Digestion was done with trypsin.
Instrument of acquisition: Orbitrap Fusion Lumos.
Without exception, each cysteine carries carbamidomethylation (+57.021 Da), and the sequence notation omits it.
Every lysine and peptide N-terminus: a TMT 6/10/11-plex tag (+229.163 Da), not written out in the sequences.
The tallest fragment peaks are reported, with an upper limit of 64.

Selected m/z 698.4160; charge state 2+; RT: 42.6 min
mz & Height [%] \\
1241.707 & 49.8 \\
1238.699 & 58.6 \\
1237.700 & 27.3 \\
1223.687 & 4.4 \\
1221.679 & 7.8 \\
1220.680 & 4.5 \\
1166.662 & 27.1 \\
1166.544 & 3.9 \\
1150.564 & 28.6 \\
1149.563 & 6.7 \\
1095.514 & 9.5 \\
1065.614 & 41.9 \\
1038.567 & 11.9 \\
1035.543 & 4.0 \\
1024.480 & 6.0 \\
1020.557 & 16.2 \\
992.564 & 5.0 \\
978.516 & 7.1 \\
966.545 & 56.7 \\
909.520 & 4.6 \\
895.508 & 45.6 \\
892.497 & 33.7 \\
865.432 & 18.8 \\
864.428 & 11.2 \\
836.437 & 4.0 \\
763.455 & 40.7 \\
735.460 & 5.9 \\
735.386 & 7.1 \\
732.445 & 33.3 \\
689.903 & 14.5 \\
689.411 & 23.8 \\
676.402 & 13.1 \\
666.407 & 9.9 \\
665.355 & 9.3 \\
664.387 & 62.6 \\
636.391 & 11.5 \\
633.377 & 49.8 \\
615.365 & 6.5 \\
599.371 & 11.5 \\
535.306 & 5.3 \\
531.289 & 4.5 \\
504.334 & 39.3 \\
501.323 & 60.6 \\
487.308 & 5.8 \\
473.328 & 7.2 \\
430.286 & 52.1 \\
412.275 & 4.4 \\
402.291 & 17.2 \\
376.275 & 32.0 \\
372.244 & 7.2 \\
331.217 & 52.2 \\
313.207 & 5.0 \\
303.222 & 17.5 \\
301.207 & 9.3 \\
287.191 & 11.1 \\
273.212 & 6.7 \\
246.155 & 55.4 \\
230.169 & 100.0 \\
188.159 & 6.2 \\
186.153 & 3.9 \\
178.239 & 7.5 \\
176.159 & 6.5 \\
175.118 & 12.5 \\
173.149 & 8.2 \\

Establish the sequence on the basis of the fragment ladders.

The uncharged mass of the precursor at m/z 698.4160 (2+) is 1394.817 Da.

y series, C-terminal end first, starting from the mass of water plus a proton (19.018):
y1 376.275: +357.257 = K(+229.16)
y2 504.334: +128.059 = Q
y3 633.377: +129.043 = E
y4 732.445: +99.068 = V
y5 895.508: +163.063 = Y
y6 966.545: +71.037 = A
y7 1065.614: +99.069 = V
What remains between the final y ion and the whole peptide (MH+)? 330.21 = T with the terminal +229.16

The b ladder begins at 1.007 (a proton) and is read from the N-terminus:
b1 331.217: +330.210 = T with the terminal +229.16
b2 430.286: +99.069 = V
b3 501.323: +71.037 = A
b4 664.387: +163.064 = Y
b5 763.455: +99.068 = V
b6 892.497: +129.042 = E
b7 1020.557: +128.060 = Q
From the final b ion to the full peptide (MH+, water subtracted): 357.26 = K(+229.16)

Matched to TVAYVEQK, 1394.818 Da calc.

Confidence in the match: 99%
Explained peaks: 230.169 whole tag, 303.222 a1, 331.217 b1, 376.275 y1, 402.291 a2, 412.275 b2-H2O, 430.286 b2, 473.328 a3, 487.308 y2-NH3, 501.323 b3, 504.334 y2, 615.365 y3-H2O, 633.377 y3, 636.391 a4, 664.387 b4, 689.411 p-H2O++, 689.903 p-NH3++, 732.445 y4, 735.460 a5, 763.455 b5, 892.497 b6, 895.508 y5, 966.545 y6, 992.564 a7, 1020.557 b7, 1065.614 y7
Probably co-isolated: AAYEAELGDAR, charge 2, m/z 697.86; its peaks: 175.118 y1, 246.155 y2, 372.244 b2, 531.289 y5, 535.306 b3, 735.386 b5, 864.428 b6, 1149.563 b9